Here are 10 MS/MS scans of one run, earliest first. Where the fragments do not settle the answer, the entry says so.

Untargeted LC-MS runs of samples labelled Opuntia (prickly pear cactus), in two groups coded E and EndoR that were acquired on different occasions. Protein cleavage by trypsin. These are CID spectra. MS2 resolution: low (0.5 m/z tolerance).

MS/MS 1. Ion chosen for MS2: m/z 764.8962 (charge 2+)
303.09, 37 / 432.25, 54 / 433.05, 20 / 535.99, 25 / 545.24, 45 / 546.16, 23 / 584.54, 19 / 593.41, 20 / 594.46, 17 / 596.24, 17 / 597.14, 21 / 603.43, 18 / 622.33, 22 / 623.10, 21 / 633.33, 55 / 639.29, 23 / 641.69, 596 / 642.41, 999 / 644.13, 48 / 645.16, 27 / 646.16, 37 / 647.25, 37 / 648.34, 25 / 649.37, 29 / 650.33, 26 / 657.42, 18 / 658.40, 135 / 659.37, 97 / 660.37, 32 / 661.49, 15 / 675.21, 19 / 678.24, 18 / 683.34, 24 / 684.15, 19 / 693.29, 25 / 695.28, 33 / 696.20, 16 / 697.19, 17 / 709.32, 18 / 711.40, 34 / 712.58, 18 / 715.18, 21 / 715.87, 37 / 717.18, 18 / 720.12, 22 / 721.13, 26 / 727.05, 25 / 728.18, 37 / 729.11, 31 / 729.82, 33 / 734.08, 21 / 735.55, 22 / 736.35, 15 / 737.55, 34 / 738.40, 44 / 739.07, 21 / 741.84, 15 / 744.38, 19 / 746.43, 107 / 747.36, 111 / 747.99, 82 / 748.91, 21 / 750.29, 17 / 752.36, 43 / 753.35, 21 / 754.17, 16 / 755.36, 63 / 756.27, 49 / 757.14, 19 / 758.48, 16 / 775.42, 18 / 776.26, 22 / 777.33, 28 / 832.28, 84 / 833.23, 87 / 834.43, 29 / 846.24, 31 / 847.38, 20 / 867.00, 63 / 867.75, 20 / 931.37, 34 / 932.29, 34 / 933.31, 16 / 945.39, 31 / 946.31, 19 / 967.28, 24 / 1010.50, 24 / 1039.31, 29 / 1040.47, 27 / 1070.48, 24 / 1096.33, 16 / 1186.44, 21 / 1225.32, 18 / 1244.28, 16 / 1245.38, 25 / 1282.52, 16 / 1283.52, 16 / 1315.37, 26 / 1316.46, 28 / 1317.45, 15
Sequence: QIDQVVHYLEER - 0.55; else none of these - 0.45
Precursor neutral mass: 1527.778 Da
Assigned peaks:
y7	945.39
b6	683.34
y7 isotope	946.31

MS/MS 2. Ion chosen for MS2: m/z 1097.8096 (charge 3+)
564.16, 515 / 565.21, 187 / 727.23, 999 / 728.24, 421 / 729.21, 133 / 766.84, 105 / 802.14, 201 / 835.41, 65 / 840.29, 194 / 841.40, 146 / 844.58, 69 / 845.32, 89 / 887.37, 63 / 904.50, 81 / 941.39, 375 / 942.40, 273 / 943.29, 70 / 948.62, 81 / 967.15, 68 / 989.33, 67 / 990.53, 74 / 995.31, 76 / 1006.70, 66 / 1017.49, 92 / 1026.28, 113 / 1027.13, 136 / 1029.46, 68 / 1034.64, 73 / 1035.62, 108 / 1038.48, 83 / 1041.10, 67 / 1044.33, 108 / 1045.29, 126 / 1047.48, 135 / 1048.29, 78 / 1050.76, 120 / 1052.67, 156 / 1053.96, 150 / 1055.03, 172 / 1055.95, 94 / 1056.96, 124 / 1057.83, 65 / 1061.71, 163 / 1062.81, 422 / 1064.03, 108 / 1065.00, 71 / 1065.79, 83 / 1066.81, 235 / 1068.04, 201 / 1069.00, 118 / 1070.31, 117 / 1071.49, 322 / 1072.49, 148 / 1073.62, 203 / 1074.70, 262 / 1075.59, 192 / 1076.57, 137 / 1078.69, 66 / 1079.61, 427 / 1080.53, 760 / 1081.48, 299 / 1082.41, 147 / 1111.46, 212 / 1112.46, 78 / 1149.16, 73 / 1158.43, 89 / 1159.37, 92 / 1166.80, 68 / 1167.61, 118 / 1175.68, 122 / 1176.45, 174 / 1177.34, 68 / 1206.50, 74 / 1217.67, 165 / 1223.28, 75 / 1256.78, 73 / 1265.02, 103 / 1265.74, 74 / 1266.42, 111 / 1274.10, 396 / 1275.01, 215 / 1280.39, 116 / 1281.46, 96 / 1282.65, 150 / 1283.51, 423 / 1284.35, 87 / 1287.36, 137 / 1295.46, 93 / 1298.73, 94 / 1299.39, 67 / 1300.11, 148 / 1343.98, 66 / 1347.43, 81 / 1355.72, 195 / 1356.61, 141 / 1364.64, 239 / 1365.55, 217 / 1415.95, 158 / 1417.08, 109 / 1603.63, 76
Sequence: ENSMGSIQEDSKEGEGEDEEGLTIYPYER - 0.99
Explained intensity: 30%
Precursor neutral mass: 3290.407 Da
Assigned peaks:
y5	727.23
y4	564.16
b24^2	1283.51
y5 isotope	728.24
b24-H2O^2	1274.10
y7	941.39
y7 isotope	942.40
b25^2	1364.64
y9	1111.46
y6	840.29
y4 isotope	565.21
b19^2	1026.28
b19-H2O^2	1017.49
y20^2	1158.43
b17^2	904.50
y9 isotope	1112.46
b15-H2O	1603.63
y23^2	1343.98

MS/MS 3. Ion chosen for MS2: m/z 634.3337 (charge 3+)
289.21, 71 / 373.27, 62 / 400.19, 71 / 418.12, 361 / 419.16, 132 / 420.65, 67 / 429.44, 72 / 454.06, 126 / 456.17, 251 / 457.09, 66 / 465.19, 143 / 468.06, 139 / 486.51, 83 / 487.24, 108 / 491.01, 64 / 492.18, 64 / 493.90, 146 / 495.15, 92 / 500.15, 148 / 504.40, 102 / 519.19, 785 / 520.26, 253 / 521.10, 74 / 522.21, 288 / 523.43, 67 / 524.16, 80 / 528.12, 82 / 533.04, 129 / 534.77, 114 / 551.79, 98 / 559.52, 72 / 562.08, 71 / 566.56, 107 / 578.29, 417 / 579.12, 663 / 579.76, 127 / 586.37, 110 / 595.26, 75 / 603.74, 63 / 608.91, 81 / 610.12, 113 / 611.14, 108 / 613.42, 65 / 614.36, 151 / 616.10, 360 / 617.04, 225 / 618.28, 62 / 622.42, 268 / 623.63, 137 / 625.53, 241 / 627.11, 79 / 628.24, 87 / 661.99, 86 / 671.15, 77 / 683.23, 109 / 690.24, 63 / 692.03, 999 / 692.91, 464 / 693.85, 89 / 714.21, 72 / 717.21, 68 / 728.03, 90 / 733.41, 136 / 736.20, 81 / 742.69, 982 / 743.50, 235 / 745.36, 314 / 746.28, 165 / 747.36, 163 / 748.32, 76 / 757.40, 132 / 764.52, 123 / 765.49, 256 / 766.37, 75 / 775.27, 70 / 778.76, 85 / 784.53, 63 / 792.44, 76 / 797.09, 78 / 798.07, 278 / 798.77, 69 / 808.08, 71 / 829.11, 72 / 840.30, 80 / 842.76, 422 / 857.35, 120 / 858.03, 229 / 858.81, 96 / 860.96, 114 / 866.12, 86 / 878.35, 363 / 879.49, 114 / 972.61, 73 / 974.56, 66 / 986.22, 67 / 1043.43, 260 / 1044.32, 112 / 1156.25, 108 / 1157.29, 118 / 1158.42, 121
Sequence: VAEAEEQTAGGLLLTEAAK - 0.99
Explained intensity: 42%
Precursor neutral mass: 1899.979 Da
Assigned peaks:
b14^2	692.03
b15^2	742.69
y5	519.19
b12^2	579.12
b17^2	842.76
b18^2	878.35
y4	418.12
y7	745.36
y11^2 or b11^2	522.21
y11 or b11	1043.43
y5 isotope	520.26
y7 isotope	746.28
b5	500.15
b10^2	493.90
b9^2	465.19
y4 isotope	419.16
y17^2	866.12
y10	972.61
y4-H2O	400.19
y3	289.21
b10	986.22
y7^2	373.27

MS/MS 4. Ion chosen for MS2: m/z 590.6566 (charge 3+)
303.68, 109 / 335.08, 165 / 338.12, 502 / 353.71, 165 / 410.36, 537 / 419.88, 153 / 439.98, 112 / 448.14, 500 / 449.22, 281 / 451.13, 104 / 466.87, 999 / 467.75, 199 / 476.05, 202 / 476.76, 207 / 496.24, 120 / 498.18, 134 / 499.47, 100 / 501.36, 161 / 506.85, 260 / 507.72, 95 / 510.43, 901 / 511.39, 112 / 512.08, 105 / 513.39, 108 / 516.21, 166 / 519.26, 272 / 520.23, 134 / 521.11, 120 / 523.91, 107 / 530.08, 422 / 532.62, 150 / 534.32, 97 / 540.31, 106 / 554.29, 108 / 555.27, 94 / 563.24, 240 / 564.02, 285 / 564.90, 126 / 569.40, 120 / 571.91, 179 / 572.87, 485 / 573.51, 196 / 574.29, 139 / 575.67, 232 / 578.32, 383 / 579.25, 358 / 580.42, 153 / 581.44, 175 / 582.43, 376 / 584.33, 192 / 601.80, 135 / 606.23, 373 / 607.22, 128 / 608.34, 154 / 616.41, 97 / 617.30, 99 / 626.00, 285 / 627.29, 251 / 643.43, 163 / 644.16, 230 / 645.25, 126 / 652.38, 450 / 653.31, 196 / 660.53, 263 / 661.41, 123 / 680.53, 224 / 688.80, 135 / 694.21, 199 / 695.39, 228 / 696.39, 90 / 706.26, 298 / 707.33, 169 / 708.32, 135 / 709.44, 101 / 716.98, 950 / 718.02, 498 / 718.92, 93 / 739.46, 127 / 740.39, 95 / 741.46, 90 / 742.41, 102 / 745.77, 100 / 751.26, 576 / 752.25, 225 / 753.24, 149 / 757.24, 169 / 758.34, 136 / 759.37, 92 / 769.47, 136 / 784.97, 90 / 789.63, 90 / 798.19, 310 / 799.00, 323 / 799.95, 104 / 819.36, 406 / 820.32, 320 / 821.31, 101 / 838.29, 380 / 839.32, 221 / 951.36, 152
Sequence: HIENVLILSGDQLYR - 0.99
Explained intensity: 33%
Precursor neutral mass: 1768.948 Da
Assigned peaks:
b8^2	466.87
b13^2	716.98
b9^2	510.43
y6	751.26
b7^2	410.36
y2	338.12
b7	819.36
y7	838.29
y4	579.25
b14^2	798.19
b6	706.26
y6 isotope	752.25
y7 isotope	839.32
y5	694.21
b6 isotope	707.33
y4 isotope	580.42
y8	951.36
y3	451.13

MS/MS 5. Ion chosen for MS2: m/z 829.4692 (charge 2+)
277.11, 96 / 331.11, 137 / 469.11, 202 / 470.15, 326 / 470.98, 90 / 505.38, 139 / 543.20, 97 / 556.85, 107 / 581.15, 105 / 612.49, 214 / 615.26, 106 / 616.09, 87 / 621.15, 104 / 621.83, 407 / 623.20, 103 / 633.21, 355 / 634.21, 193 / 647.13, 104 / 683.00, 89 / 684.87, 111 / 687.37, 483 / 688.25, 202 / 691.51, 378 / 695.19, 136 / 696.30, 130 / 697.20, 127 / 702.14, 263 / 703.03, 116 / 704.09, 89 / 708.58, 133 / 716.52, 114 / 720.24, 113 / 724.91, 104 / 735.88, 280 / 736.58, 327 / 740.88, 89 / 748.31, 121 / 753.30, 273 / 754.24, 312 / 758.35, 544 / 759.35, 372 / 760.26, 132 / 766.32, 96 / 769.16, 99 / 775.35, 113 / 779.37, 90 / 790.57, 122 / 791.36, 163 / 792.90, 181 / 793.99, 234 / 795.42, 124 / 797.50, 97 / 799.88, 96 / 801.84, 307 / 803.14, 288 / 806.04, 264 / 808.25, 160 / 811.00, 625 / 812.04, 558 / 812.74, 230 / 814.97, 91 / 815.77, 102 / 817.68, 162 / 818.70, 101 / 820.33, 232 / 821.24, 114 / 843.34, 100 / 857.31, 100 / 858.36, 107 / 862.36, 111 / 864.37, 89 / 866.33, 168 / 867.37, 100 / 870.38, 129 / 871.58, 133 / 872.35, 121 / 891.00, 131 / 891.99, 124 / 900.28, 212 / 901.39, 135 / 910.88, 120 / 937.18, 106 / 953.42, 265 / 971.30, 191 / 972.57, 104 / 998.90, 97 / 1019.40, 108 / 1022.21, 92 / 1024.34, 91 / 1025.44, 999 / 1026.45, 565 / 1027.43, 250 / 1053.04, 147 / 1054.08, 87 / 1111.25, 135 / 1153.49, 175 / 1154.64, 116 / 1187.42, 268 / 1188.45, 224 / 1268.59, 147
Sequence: YILDQPAVAGSLVGVR - 0.99
Explained intensity: 27%
Precursor neutral mass: 1656.924 Da
Assigned peaks:
y11	1025.44
y11 isotope	1026.45
y8	758.35
y7	687.37
y14^2	691.51
b5	633.21
b9-H2O	953.42
precursor-H2O^2	820.33
y7 isotope	688.25
b5 isotope	634.21
y12	1153.49
y13	1268.59
y3	331.11
y12 isotope	1154.64
b5-H2O	615.26
y5	543.20
b2	277.11

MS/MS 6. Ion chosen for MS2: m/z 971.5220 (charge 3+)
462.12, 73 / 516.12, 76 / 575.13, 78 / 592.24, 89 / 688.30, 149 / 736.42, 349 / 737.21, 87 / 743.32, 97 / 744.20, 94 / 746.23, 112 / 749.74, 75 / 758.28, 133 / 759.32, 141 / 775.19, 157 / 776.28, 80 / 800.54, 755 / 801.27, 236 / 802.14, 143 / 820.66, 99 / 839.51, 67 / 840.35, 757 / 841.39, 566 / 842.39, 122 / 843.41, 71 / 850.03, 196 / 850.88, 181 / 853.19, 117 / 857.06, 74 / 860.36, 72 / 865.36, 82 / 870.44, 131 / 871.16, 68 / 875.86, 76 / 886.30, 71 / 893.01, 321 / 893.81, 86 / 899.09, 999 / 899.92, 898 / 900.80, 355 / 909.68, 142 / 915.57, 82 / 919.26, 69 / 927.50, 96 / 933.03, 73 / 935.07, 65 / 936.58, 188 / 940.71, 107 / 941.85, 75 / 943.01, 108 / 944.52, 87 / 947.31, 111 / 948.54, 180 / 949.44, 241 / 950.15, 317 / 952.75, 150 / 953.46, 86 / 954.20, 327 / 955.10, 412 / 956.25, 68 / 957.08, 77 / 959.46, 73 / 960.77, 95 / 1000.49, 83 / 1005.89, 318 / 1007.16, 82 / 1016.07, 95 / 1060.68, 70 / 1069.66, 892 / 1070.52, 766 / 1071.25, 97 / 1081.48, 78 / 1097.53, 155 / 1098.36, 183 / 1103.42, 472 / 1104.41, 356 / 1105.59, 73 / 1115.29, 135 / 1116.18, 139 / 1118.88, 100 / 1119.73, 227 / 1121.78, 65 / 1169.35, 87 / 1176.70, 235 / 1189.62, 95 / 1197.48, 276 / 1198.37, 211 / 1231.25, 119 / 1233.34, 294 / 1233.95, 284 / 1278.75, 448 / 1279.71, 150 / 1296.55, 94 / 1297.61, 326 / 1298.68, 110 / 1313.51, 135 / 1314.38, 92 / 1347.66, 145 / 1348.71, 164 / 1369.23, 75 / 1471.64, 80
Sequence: SMTQNNVGALVVVKPGEQTSIAGIITER - 0.99
Explained intensity: 31%
Precursor neutral mass: 2911.544 Da
Assigned peaks:
y26^3	899.09
y21^2	1069.66
y15^2	800.54
y14^2	736.42
y25^2	1297.61
y19^2	1005.89
y24^2	1233.34
y18^2	949.44
y16^2	850.03
b7	775.19
b11-H2O	1097.53
y6	688.30
y26^2	1347.66
y7	759.32
b13	1313.51
b7-NH3	758.28
b13 isotope	1314.38
y25^3	865.36
y14	1471.64
b7 isotope	776.28
y9	959.46
b9-NH3	886.30
y10	1060.68

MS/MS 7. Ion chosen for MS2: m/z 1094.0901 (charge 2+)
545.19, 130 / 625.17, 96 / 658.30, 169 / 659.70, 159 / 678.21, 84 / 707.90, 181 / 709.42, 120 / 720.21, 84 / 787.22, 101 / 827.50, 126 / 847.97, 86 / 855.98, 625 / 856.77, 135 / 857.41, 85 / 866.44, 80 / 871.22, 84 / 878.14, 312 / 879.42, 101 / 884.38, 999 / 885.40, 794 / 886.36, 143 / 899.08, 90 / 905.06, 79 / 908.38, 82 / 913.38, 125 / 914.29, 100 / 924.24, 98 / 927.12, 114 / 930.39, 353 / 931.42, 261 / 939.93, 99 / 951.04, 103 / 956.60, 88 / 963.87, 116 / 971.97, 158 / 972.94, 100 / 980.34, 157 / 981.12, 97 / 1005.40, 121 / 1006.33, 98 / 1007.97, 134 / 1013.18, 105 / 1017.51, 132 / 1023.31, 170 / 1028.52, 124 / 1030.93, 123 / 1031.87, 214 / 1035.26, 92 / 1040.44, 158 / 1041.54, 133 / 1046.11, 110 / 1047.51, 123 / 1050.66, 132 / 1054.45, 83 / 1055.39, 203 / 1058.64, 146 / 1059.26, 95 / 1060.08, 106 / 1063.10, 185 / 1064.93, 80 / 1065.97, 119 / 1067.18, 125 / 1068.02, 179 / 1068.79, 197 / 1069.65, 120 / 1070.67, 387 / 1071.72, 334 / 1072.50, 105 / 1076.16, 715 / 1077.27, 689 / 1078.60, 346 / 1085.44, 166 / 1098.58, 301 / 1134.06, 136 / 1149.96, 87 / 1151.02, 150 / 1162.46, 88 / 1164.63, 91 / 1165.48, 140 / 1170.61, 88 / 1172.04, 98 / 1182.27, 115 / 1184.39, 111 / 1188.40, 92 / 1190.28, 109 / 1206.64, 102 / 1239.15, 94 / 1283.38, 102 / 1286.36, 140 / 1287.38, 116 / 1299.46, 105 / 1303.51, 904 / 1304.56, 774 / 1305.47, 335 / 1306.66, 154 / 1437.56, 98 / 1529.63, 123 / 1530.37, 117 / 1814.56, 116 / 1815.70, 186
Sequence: FITDVGATINRDPEIGDLLK - 0.90
Explained intensity: 23%
Precursor neutral mass: 2186.166 Da
Assigned peaks:
y8	884.38
b12	1303.51
b12 isotope	1304.56
y16^2	855.98
y6	658.30
y5	545.19
y17^2	913.38
b14	1529.63
y7 or b8-H2O	787.22
b11	1188.40
b11-H2O	1170.61
y8-H2O	866.44

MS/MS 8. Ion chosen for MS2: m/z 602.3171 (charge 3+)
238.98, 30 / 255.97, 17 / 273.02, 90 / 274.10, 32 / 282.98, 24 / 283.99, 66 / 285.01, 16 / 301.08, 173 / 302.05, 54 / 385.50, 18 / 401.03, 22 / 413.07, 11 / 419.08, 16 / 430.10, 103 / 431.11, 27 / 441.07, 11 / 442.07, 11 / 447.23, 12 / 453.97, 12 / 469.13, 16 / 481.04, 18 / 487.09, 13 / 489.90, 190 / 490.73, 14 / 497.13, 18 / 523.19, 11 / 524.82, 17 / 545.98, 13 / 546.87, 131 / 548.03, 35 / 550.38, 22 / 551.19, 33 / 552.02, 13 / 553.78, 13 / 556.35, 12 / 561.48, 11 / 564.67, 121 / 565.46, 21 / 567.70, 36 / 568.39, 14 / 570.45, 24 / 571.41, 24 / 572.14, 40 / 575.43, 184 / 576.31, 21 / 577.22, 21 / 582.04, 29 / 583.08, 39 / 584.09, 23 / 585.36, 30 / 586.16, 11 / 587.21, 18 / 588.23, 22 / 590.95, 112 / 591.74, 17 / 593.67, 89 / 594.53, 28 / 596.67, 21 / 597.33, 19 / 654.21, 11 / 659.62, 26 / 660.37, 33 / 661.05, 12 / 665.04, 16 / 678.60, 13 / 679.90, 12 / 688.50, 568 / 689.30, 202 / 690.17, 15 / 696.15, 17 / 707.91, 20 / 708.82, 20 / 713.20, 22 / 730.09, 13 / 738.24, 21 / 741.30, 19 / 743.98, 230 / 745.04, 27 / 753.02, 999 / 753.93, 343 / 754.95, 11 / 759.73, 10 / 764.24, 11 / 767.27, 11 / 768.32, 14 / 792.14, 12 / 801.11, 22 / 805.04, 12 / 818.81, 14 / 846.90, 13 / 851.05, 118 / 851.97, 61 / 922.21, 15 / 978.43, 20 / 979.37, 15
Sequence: NWEGLLNPLHDDLLR - 0.99
Explained intensity: 50%
Precursor neutral mass: 1803.929 Da
Assigned peaks:
y13^2	753.02
y12^2	688.50
y13-H2O^2	743.98
y8^2	489.90
b2	301.08
y9^2	546.87
y14^3	564.67
b3	430.10
a2	273.02
b3 isotope	431.11

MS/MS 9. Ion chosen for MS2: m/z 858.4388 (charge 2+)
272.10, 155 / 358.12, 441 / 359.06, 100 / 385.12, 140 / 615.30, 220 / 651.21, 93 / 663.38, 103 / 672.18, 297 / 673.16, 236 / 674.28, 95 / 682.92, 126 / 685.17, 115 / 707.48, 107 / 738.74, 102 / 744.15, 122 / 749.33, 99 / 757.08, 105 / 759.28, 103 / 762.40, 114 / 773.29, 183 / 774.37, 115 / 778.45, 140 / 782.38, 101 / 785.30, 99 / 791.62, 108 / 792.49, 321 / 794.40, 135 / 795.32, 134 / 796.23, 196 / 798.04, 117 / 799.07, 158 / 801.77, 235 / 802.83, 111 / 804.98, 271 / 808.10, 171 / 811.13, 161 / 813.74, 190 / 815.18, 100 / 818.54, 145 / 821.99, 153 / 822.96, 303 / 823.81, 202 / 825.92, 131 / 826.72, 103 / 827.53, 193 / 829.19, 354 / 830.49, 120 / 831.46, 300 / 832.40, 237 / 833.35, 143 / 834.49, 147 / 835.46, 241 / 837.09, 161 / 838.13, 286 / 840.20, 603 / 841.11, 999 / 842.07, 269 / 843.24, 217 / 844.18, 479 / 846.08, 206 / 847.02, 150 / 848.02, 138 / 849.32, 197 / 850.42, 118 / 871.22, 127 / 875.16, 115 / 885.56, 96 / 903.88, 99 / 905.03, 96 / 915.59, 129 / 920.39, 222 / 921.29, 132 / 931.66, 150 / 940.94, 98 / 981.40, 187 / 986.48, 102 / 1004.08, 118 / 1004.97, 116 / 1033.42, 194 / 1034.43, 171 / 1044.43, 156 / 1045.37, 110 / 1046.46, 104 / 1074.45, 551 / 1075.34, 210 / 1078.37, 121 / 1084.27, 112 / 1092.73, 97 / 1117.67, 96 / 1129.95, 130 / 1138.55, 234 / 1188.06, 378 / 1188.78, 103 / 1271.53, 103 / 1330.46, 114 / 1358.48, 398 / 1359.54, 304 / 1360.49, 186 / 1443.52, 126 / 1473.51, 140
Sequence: SDFSFVLFTGGLSNPK - 0.90
Explained intensity: 18%
Precursor neutral mass: 1714.863 Da
Assigned peaks:
y3	358.12
b13	1358.48
b13 isotope	1359.54
y7	672.18
y9	920.39
y6	615.30
precursor-H2O^2	849.32
b7	796.23
y10	1033.42
y8	773.29
b9	1044.43
y9 isotope	921.29
y8 isotope	774.37
b9 isotope	1045.37
b12	1271.53
y3 isotope	359.06

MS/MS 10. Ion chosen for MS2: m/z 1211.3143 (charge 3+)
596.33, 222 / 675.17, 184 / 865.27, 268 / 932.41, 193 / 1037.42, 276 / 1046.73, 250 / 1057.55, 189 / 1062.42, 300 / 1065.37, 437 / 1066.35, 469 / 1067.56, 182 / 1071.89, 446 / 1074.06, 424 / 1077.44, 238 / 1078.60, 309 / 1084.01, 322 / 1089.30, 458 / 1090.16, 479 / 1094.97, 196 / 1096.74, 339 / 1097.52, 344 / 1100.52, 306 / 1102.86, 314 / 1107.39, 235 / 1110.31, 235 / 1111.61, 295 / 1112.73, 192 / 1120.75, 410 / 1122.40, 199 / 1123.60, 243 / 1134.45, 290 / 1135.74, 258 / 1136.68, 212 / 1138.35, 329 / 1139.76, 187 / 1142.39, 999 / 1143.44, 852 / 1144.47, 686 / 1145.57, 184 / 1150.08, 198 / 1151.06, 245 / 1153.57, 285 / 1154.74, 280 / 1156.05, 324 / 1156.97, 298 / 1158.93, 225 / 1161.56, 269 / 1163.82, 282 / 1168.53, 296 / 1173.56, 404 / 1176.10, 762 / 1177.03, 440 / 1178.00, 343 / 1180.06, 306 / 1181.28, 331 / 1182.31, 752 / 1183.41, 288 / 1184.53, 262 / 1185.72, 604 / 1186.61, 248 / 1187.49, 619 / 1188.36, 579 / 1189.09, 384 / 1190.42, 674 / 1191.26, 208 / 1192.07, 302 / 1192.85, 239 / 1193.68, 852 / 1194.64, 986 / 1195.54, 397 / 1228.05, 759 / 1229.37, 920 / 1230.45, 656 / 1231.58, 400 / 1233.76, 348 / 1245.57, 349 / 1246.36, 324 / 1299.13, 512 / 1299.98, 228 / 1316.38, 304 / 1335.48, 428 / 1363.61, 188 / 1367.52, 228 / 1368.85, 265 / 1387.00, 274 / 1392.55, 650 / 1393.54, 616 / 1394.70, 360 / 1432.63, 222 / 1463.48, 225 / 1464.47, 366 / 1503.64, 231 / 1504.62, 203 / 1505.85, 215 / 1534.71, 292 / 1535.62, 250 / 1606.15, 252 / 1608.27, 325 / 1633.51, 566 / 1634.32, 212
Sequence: GPNAVAGDILKPDIAAPGVDILAAYSPIASVAADVGDK - 0.90
Explained intensity: 24%
Precursor neutral mass: 3630.921 Da
Assigned peaks:
y12	1142.39
y13	1229.37
y12 isotope	1143.44
y13 isotope	1230.45
y14	1392.55
y14 isotope	1393.54
y27^2	1299.13
y22^2 or y33^3	1065.37
b24^2	1120.75
b26^2	1245.57
y23^2	1100.52
b24-H2O^2	1111.61
y16	1534.71
y16 isotope	1535.62
b16	1503.64
y15	1463.48
b15	1432.63
b32-H2O^2	1505.85
b16 isotope	1504.62
y10	932.41
y7	675.17